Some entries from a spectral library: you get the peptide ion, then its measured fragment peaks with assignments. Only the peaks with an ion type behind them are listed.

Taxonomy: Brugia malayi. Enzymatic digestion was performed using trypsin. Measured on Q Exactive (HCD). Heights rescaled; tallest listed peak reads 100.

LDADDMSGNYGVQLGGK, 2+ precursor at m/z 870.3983
261.155,100 y3
1079.545,68 y11
229.117,63 b2
374.239,52 y4
502.295,47 y5
129.102,42 y1-H2O
658.385,42 y7
302.097,40 int. DAD
201.123,40 a2
187.071,40 int. DA
992.512,39 y10
204.133,29 y2
821.450,28 y8
159.075,26 int. DA-CO
485.269,22 y5-NH3
530.207,18 b5
285.154,17 int. GVQ
130.086,17 y1-NH3
1210.581,17 y12
147.112,16 y1
861.885,16 precursor-NH3++
300.155,15 b3
415.181,15 b4
417.121,15 int. DADD
219.079,9 int. MS
861.389,8 precursor-H2O++
756.339,8 y15++
748.276,8 b7
661.247,7 b6
101.071,7 imm. Q
136.075,7 imm. Y
1325.599,7 y13
935.492,7 y9
1366.543,6 b13
231.060,6 int. DD
186.123,6 y2-H2O
104.053,6 imm. M
221.092,6 int. YG
335.134,6 int. GNY
902.323,6 b9-NH3
228.133,6 int. VQ
1479.624,5 b14
278.112,5 int. NY
320.160,5 int. YGV
How sure: 0.99

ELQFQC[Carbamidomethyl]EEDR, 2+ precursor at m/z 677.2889
983.387,100 y7
175.119,90 y1
353.181,85 b3-H2O
101.071,82 imm. Q
215.139,81 a2
708.260,81 y5
120.081,76 imm. F
836.319,62 y6
225.123,48 b2-H2O
290.145,37 y2
819.293,31 y6-NH3
548.230,29 y4
547.221,26 y8-H2O++
1111.446,25 y8
158.092,23 y1-NH3
419.187,23 y3
102.055,23 a1
371.192,19 b3
276.133,18 int. QF
243.134,17 b2
242.150,16 int. LQ
133.043,12 imm. C(cam)
556.226,12 y8++
500.248,11 b4-H2O
818.307,11 y6-H2O
1094.418,11 y8-NH3
112.087,11 imm. R-NH3
290.080,10 int. C[Carbamidomethyl]E
273.118,10 y2-NH3
272.070,10 int. C[Carbamidomethyl]E-H2O
248.139,8 int. QF-CO
530.221,7 y4-H2O
409.657,7 y6-H2O++
691.234,7 y5-NH3
401.177,6 y3-H2O
419.123,6 int. C[Carbamidomethyl]EE
How sure: 0.99

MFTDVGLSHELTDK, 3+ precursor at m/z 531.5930
120.080,100 imm. F
251.120,93 a2
104.053,74 imm. M
657.828,51 y12++
110.071,47 imm. H
731.360,44 y13++
549.789,31 y10++
129.102,29 y1-H2O
217.080,28 int. TD
147.112,26 y1
354.139,22 int. SHE
999.501,19 y9
279.114,17 b2
742.370,17 y6
130.086,16 y1-NH3
829.398,8 y7
225.097,8 int. SH
189.086,8 int. TD-CO
525.585,8 precursor-H2O+++
363.185,8 y3
249.121,8 int. FT
231.112,7 int. FT-H2O
197.102,7 int. SH-CO
262.139,7 y2
476.268,7 y4
364.149,6 int. FTD
467.223,6 int. LSHE
201.122,6 int. LS
415.204,5 y7++
267.107,4 int. HE
243.131,4 int. EL
How sure: 0.99

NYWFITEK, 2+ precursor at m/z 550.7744
136.075,100 imm. Y
250.118,98 a2
823.432,66 y6
159.091,52 imm. W
637.353,43 y5
377.201,33 y3
120.081,25 imm. F
147.112,24 y1
129.102,24 y1-H2O
278.113,21 b2
306.159,20 int. WF-CO
130.086,20 y1-NH3
490.286,19 y4
334.153,15 int. WF
258.144,13 y2-H2O
233.164,13 int. FI-CO
464.192,10 b3
276.155,10 y2
261.086,9 b2-NH3
261.158,8 int. FI
542.258,8 precursor-NH3++
197.128,6 int. IT-H2O
215.138,3 int. IT
359.191,3 y3-H2O
493.751,3 y7++
472.274,3 y4-H2O
344.195,2 int. FIT-H2O
447.165,2 b3-NH3
362.206,2 int. FIT
How sure: 0.99